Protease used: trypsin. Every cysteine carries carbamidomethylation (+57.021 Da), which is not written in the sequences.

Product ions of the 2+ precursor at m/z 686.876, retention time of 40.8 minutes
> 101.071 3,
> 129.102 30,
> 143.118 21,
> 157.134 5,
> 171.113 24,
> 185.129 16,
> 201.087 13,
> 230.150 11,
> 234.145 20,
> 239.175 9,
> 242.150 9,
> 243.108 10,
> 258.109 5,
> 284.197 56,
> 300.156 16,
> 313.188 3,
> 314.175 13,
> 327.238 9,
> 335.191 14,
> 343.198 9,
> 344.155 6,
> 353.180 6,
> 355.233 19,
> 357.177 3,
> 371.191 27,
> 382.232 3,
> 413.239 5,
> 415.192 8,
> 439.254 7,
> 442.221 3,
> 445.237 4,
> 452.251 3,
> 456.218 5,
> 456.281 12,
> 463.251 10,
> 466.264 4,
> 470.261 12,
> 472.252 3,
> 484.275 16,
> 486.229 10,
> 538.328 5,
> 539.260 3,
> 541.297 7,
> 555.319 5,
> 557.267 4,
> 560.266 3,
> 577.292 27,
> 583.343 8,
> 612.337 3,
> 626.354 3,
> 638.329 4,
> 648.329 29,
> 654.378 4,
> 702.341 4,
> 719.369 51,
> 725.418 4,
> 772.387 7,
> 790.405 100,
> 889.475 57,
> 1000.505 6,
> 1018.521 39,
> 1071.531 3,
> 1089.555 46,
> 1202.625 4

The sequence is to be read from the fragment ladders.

Precursor m/z 686.876, charge 2+, neutral mass 1371.737 Da.

y ions: C-terminus first, starting mass water plus a proton (19.018):
y2 234.145: +215.127 = a gap consistent with K + S
y3 335.191: +101.046 = T
y4 463.251: +128.060 = Q
y5 577.292: +114.041 = N
y6 648.329: +71.037 = A
y7 719.369: +71.040 = A
y8 790.405: +71.036 = A
y9 889.475: +99.070 = V
y10 1018.521: +129.046 = E
y11 1089.555: +71.034 = A
y12 1202.625: +113.070 = L/I
Step from the last y ion to MH+: 170.12 = a gap consistent with A + V, or G + L/I

We read the b series from the N-terminus, starting from a proton (1.007):
b2 171.113: +170.106 = a gap consistent with A + V, or G + L/I
b3 284.197: +113.084 = L/I
b4 355.233: +71.036 = A
b5 484.275: +129.042 = E
b6 583.343: +99.068 = V
b7 654.378: +71.035 = A
b8 725.418: +71.040 = A

That gives [170.106 Da]LAEVAAANQT[215.127 Da]; these steps do not settle the rest. Any L could be I.

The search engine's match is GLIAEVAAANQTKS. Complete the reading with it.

Gap 170.106 -> GL (170.106)
Gap 215.127 -> KS (215.127)
Calculated mass 1371.736 Da; observed 1371.737 Da.

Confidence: very high
Marked peaks: 101.071: imm. Q, 143.118: a_2+, 157.134: internal-IA-CO, 171.113: b_2+, 185.129: internal-IA, 201.087: internal-AE, 230.150: internal-TK, 234.145: y_2+, 242.150: internal-VAA, 243.108: internal-NQ, 284.197: b_3+, 300.156: internal-AEV, 313.188: internal-VAAA, 327.238: a_4+, 335.191: y_3+, 344.155: internal-NQT, 355.233: b_4+, 371.191: internal-AEVA, 413.239: internal-IAEV, 415.192: internal-ANQT, 445.237: y_9++, 456.281: a_5+, 463.251: y_4+, 466.264: b_5-H2O+, 472.252: internal-NQTK, 484.275: b_5+, 560.266: y_5-NH3+, 577.292: y_5+, 583.343: b_6+, 648.329: y_6+, 654.378: b_7+, 702.341: y_7-NH3+, 719.369: y_7+, 725.418: b_8+, 772.387: y_8-H2O+, 790.405: y_8+, 889.475: y_9+, 1000.505: y_10-H2O+, 1018.521: y_10+, 1071.531: y_11-H2O+, 1089.555: y_11+, 1202.625: y_12+